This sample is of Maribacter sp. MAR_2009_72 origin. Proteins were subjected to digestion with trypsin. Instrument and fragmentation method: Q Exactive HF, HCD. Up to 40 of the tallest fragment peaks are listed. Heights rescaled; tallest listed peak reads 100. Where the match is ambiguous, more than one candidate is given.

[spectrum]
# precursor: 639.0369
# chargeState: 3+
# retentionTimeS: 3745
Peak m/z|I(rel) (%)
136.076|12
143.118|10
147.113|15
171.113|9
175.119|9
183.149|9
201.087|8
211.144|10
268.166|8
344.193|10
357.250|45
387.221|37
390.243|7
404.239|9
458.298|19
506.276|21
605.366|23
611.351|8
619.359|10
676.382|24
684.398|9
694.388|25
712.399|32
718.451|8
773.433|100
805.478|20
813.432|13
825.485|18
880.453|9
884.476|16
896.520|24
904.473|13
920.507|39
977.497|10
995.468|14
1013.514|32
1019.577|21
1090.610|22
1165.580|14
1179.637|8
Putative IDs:
1) KSGAPLGTIAVDSIFTPIK, toss-up, 50%
2) KSGAPIGTIAVDSIFTPIK, toss-up, 50%
Neutral mass: 1914.089 Da
Fragment annotation (first sequence): 143.12 -> LG-CO internal, 147.11 -> y1, 171.11 -> LG internal, 183.15 -> PL-CO internal, 211.14 -> PL internal, 268.17 -> PLG internal, 344.19 -> b4, 357.25 -> y3, 404.24 -> b9-H2O++, 458.30 -> y4, 605.37 -> y5, 611.35 -> b7, 694.39 -> b8-H2O, 712.40 -> b8, 718.45 -> y6, 805.48 -> y7, 825.49 -> b9, 896.52 -> b10, 920.51 -> y8, 1019.58 -> y9, 1090.61 -> y10, 1179.64 -> b13-H2O